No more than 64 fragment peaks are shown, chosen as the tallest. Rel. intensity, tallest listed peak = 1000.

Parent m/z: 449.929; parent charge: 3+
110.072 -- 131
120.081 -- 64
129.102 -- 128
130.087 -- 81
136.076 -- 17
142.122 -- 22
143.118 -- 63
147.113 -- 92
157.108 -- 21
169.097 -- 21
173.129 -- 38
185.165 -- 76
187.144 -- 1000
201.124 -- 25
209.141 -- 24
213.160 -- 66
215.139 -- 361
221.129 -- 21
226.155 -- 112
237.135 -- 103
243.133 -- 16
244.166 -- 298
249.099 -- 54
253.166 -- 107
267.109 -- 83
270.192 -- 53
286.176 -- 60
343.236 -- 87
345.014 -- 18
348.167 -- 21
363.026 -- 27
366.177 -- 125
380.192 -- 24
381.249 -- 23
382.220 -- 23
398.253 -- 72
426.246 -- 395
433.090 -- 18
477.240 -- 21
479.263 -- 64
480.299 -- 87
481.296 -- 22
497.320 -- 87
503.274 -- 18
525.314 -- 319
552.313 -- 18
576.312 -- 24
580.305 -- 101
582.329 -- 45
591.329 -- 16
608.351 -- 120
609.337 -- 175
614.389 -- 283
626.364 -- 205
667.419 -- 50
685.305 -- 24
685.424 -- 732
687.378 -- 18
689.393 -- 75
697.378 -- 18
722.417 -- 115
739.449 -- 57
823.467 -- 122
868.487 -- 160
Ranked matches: {"RPTAVTLEHVPK": "very high"}
Chemical formula: C60H102N18O17
Intensity explained: 46%
From protein: SUN domain-containing protein 2 (SUN2, Q9UH99)
Location: 620-631
Measured neutral mass: 1346.765 Da
Annotated peaks:
147.11  y1
244.17  y2
343.24  y3
480.30  y4
609.34  y5
722.42  y6
823.47  y7
426.25  b4
525.31  b5
626.36  b6
739.45  b7
868.49  b8
503.27  b9^2
129.10  y1-H2O
130.09  y1-NH3
226.16  y2-H2O
591.33  y5-H2O
237.14  b2-NH3
608.35  b6-H2O
398.25  a4
497.32  a5
348.17  int(EHV-H2O)
366.18  int(EHV)
380.19  int(LEH)
479.26  int(LEHV)
110.07  imm(H)

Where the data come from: The sample derives from Homo sapiens. For these spectra the fragmentation method was HCD.